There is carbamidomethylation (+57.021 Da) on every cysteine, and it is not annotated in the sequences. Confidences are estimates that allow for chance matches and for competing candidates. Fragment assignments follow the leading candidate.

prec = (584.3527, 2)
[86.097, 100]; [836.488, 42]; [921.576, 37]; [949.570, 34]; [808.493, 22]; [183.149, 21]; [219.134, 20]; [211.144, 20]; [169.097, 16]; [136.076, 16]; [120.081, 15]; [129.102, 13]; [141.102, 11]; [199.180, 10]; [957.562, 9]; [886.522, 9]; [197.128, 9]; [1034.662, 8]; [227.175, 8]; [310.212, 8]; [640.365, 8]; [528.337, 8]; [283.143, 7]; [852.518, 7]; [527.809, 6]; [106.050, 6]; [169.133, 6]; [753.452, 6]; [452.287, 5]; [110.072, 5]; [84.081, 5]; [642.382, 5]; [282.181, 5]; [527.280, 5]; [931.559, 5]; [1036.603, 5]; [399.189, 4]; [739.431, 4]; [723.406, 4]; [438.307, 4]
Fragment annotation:
106.050 y1
219.134 y2
528.337 y5
886.522 y8
957.562 y9
527.809 y10(2+)
211.144 b2
282.181 b3
640.365 b6
836.488 b8
949.570 b9
1036.603 y10-H2O
931.559 b9-H2O
183.149 a2
808.493 a8
921.576 a9
141.102 internal PA-CO
169.097 internal PA
169.133 internal PV-CO
197.128 internal PV
199.180 internal LL-CO
227.175 internal LL
310.212 internal PVL
399.189 internal PATE
438.307 internal KPVL
527.280 internal PATEK
84.081 imm K-NH3
86.097 imm L/I
Best hit: LPATEKPVLLS [confident]
PTMs: none
Molecular formula: C54H94N12O16
Theoretical neutral mass: 1166.6911 Da
Mass error: -0.2 ppm
Source protein: Hypoxia up-regulated protein 1 (Hyou1, Q9JKR6)
Organism: Mus musculus
Neutral mass: 1166.691 Da
Termini: one end was not made by the enzyme
Order taken from the database: T4-K6, P7-V8

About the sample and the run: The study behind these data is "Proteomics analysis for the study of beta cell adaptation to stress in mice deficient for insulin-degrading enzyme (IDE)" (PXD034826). The origin of the sample is Mus musculus. The sample: strain: NOD; material: pancreatic islets. For digestion, trypsin was used. Recorded on timsTOF. Fragment peaks have been charge-reduced to 1+ wherever their charge could be determined.